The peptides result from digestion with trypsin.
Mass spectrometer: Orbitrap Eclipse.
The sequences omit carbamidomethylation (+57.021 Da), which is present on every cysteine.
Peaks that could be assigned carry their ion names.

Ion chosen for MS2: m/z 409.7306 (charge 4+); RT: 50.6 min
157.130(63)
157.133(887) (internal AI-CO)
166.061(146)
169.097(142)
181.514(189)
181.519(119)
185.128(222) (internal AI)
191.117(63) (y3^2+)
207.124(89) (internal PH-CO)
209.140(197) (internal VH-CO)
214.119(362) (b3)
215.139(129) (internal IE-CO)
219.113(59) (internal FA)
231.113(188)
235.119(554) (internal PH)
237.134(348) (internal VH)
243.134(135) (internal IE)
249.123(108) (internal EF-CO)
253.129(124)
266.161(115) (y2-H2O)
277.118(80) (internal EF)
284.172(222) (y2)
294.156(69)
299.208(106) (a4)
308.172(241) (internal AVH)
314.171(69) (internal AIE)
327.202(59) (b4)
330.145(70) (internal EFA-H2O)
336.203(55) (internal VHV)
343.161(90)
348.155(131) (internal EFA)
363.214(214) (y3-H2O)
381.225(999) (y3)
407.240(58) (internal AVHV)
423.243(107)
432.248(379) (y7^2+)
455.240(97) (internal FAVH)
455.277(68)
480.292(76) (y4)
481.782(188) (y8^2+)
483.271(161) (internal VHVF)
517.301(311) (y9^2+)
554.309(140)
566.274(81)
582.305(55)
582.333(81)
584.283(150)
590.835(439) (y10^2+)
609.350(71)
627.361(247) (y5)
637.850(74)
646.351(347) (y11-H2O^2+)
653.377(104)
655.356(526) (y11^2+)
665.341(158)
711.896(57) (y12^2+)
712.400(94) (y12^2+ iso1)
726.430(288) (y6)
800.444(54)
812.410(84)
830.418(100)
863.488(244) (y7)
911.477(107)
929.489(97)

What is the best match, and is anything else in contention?
AAAIEFAVHVFVPHK - 0.99

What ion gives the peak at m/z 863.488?
The identity of the m/z 863.488 peak is y7: the last 7 residues (HVFVPHK), charge 1+.

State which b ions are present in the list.
b3 and b4.